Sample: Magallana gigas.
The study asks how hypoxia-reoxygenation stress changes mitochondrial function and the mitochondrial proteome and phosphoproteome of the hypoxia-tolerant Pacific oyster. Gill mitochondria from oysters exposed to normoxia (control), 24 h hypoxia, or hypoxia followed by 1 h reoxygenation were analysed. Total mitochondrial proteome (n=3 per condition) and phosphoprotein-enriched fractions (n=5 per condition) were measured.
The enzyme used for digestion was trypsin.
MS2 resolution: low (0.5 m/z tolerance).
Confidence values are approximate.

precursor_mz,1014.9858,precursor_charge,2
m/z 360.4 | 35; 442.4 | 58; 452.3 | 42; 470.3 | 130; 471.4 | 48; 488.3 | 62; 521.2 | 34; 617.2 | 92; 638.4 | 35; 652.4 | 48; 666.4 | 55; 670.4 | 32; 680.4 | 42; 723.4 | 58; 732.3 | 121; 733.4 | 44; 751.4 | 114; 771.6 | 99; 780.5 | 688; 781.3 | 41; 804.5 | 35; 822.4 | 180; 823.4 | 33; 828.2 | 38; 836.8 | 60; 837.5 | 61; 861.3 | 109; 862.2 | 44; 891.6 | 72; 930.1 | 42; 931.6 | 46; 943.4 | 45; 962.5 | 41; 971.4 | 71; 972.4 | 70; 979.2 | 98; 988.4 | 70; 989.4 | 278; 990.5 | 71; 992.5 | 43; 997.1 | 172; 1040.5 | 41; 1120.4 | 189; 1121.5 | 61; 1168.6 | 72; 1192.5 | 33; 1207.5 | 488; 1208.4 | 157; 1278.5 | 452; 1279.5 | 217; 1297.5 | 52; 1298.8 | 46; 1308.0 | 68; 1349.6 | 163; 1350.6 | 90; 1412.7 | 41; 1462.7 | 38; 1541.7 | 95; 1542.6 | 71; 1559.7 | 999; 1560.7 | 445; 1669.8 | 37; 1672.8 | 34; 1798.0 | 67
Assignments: 488.3 is y(4)+, 617.2 is y(5)+ +E, 732.3 is y(6)+ +D, 861.3 is y(7)+ +E, 989.4 is y(8)+ +Q, 1120.4 is y(9)+ +M, 1207.5 is y(10)+ +S, 1278.5 is y(11)+ +A, 1349.6 is y(12)+ +A, 1462.7 is y(13)+ +L, 1559.7 is y(14)+ +P, 780.5 is y(14)++, 1672.8 is y(15)+ +L, 836.8 is y(15)++, 930.1 is y(17)++ +DA, 470.3 is b(5)+, 680.4 is b(7)+ +PL, 751.4 is b(8)+ +A, 822.4 is b(9)+ +A, 1040.5 is b(11)+ +SM, 1168.6 is b(12)+ +Q, 1297.5 is b(13)+ +E, 1412.7 is b(14)+ +D, 1541.7 is b(15)+ +E, 1669.8 is b(16)+ +Q, 971.4 is y(8)-H2O+, 452.3 is b(5)-H2O+, 804.5 is b(9)-H2O+, 891.6 is b(10)-H2O+, 442.4 is a(5)+, 652.4 is a(7)+, 723.4 is a(8)+, 471.4 is b(5)+ isotope, 823.4 is b(9)+ isotope, 862.2 is y(7)+ isotope, 990.5 is y(8)+ isotope, 1121.5 is y(9)+ isotope, 1208.4 is y(10)+ isotope, 1279.5 is y(11)+ isotope, 1350.6 is y(12)+ isotope, 1560.7 is y(14)+ isotope
Interpretation: VADALPLAASMQEDEQQGR - 99%
Modified residues: none | Formula: C83H137N25O32S | Calculated mass: 2027.9582 Da | Error: -0.6 ppm | Explained intensity: 82% | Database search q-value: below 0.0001 | Protein match: Vesicle-trafficking protein SEC22b (A0A8W8L871) | Order taken from the database: V1-A2, D3-A4, Q17-R19